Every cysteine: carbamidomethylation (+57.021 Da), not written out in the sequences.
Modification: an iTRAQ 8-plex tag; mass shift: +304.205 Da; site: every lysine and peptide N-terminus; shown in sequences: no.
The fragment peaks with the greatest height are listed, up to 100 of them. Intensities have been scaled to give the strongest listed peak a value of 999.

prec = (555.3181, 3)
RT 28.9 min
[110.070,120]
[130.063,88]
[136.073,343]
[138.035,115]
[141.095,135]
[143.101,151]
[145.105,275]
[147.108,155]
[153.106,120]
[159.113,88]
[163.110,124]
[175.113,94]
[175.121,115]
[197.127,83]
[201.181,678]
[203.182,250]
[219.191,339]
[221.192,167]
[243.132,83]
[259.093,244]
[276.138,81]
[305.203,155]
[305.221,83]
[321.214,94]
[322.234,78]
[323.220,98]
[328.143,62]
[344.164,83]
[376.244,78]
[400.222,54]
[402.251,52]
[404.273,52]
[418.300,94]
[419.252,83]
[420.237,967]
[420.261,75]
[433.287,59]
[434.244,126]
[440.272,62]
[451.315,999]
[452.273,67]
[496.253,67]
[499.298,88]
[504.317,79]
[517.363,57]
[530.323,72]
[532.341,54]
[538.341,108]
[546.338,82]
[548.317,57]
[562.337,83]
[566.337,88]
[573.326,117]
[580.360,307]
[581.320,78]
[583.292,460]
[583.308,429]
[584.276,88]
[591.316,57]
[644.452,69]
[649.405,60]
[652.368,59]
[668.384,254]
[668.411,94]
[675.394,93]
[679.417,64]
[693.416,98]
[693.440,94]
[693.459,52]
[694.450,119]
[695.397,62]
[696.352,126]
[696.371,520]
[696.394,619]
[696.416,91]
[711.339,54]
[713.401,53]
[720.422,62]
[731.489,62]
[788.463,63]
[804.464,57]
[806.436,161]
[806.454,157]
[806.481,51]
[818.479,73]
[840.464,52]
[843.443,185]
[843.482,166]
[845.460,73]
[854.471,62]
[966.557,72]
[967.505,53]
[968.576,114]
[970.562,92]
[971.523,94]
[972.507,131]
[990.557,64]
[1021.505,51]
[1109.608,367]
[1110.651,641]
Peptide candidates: {"DYLFQLEK": "near certain, 99%"}
Modified residues: only the fixed ones; Molecular formula: C64[13C]14H122N16[15N]2O21; Precursor error: -7.1 ppm; Bonds covered: 7 of 7; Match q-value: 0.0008; Organism: Arachis hypogaea; Measured neutral mass: 1662.932 Da; Residues the ladder does not order: none
Fragment ions: 136.073 = imm Y, 402.251 = y4-H2O++, 420.237 = b1+, 451.315 = y1+, 580.360 = y2+, 583.308 = b2+, 668.384 = a3+, 693.440 = y3+, 696.394 = b3+, 804.464 = y4-NH3+, 843.443 = b4+, 968.576 = y5+, 971.523 = b5+

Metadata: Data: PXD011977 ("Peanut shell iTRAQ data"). The specimen is from Arachis hypogaea. Sample details: run type: fraction series; material: shell; extract: high-pH reversed-phase peptide fraction; itraq channels: mixed treatment conditions. enzyme=trypsin. The mass spectrometer used for acquisition was TripleTOF 5600.